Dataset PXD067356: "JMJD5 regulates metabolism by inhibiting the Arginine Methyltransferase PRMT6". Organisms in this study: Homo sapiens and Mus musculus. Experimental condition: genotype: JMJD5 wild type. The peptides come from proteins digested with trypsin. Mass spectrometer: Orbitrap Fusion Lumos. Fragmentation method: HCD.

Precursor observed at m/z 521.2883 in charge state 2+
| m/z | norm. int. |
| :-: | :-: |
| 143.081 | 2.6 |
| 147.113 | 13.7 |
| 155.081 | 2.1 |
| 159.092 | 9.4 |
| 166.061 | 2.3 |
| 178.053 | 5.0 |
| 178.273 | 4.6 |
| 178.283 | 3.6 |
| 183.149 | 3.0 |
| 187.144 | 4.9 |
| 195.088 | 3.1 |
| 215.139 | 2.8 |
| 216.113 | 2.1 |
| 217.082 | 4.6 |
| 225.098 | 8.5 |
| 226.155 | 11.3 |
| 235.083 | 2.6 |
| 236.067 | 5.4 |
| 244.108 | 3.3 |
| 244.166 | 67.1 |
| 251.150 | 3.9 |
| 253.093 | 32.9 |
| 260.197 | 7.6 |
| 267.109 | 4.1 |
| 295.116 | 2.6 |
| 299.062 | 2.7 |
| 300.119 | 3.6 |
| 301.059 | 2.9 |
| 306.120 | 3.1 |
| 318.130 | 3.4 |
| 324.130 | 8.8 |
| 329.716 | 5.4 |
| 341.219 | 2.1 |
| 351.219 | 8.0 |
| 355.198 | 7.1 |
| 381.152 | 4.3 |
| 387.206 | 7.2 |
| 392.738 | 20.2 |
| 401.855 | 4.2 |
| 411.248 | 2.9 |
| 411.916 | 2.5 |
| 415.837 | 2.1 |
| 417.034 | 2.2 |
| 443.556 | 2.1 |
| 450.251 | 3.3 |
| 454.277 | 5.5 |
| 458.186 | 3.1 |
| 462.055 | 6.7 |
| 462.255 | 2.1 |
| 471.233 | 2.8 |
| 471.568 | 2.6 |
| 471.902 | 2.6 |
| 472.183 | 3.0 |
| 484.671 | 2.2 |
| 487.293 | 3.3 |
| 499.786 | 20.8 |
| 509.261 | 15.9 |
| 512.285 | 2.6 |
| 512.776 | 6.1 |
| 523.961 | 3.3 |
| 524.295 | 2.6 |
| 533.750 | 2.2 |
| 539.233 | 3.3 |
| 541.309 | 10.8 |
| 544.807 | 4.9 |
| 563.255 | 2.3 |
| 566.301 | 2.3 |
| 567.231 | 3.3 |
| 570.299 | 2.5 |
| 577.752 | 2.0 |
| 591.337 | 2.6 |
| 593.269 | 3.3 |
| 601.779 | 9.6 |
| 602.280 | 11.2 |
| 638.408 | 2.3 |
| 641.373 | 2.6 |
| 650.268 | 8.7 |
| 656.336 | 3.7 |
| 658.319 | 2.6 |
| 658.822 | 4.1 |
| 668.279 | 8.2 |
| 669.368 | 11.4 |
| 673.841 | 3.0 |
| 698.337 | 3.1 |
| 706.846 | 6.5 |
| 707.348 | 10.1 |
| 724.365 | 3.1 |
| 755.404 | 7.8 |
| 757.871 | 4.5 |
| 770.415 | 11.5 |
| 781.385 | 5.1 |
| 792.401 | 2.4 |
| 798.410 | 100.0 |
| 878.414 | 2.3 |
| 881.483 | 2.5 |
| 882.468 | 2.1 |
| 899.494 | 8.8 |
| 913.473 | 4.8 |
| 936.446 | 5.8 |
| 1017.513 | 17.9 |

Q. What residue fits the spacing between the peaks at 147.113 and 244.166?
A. The residue matching the gap of 97.053 is proline (P), residue mass 97.053.

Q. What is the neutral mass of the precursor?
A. The m/z less the proton mass (1.00728), all multiplied by 2, is 1040.562 Da.

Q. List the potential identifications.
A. (carb)-VDGRVVEPK, probability 0.85

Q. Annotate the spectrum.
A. 143.081 is b(1), 147.113 is y(1), 226.155 is y(2)-H2O, 244.166 is y(2), 355.198 is y(3)-H2O, 392.738 is y(7)(2+), 450.251 is y(8)(2+), 471.233 is b(4), 512.285 is parent-H2O(2+), 512.776 is parent-NH3(2+), 570.299 is b(5), 641.373 is a(6), 669.368 is b(6), 770.415 is a(7), 781.385 is b(7)-NH3, 798.410 is b(7), 881.483 is y(8)-H2O, 882.468 is y(8)-NH3, 899.494 is y(8)